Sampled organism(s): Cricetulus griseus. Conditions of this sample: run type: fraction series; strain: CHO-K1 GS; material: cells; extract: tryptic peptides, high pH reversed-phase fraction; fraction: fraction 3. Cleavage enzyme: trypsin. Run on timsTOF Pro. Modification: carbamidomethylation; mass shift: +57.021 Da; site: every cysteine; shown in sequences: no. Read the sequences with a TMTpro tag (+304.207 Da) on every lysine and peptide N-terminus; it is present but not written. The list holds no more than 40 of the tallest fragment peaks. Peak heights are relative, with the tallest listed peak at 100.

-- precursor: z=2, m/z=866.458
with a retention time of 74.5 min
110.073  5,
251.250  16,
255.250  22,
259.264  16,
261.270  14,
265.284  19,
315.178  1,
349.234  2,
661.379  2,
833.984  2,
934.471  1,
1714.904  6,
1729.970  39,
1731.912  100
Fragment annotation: {"y9": 934.471, "b4": 661.379, "p": 1731.912, "imm. H": 110.073}
Interpretation: DLGAHSVLAASCAR, probability 0.60
Neutral mass: 1730.901 Da